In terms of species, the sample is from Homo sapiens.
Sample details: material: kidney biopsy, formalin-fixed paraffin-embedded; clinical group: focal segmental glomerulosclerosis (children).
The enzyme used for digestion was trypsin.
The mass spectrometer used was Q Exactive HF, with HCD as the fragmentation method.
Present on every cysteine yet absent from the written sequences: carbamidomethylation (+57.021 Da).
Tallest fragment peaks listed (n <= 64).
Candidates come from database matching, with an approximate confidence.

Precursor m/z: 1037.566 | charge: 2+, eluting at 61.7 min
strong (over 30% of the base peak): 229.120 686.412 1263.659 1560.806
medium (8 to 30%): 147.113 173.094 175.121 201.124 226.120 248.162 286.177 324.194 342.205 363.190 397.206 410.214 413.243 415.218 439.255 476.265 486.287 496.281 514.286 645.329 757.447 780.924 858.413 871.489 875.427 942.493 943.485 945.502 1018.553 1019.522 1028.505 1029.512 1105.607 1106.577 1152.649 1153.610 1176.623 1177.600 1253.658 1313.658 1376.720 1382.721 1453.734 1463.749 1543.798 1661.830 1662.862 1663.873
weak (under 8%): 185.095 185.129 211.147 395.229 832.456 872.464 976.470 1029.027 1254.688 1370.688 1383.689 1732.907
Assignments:
147.11,y1
173.09,AT internal
185.13,LA internal
201.12,a2
229.12,b2
248.16,y2
286.18,LAT internal
324.19,b3-H2O
342.21,b3
363.19,y3
395.23,b4-H2O
413.24,b4
439.26,PLLD internal
476.27,y4
496.28,b5-H2O
514.29,b5
686.41,y6
757.45,y7
780.92,y15 2+
871.49,y8
1018.55,y9
1029.03,precursor-NH3 2+
1105.61,y10
1176.62,y11
1263.66,y12
1370.69,b14-H2O
1376.72,y13
1463.75,y14
1543.80,y15-NH3
1560.81,y15
1732.91,y17
Candidate sequences:
- EVLATPSLSASFNAPLLDTK | 0.99
Modifications: none
Monoisotopic mass: 2073.0994 Da
Share of listed intensity explained: 61%
Bond coverage: 17 of 19
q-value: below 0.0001
Protein: Dysferlin (DYSF, O75923)
Residues: 90-109
Protein's organism: Homo sapiens
Observed mass: 2073.117 Da
Residues whose order the peaks leave open: E1-V2, P15-L16